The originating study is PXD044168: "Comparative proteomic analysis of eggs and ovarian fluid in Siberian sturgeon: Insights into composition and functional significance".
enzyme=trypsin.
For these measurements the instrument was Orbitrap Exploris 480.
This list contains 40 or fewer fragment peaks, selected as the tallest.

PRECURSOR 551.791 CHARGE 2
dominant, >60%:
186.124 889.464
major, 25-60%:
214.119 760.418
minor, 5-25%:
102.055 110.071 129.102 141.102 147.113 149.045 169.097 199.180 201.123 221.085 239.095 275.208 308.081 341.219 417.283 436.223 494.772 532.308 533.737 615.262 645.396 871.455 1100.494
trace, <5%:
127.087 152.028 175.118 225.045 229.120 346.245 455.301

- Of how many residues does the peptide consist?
  Residues: 10.

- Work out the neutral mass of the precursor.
  1101.567 Da, where the mass equals 2 times (m/z − 1.00728).

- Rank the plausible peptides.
  NVEDLDAAKK (0.99)

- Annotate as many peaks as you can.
  186.124  a2
889.464  y8
760.418  y7
214.119  b2
129.102  y1-H2O
645.396  y6
871.455  y8-H2O
417.283  y4
275.208  y2
532.308  y5
102.055  E immonium
494.772  y9++
147.113  y1
201.123  VE-CO internal
346.245  y3
229.120  VE internal

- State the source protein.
  Vitellogenin (EOD39_13742, A0A662YPA3, Acipenser ruthenus), residues 857 to 866; the same sequence is also encoded elsewhere (other genes: 2).

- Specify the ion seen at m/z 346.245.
  The peak at m/z 346.245 belongs to y3, i.e. the last 3 residues (AKK), charge 1+.

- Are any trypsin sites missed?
  1, located after K9.

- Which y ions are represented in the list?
  y1, y2, y3, y4, y5, y6, y7, y8 and y9.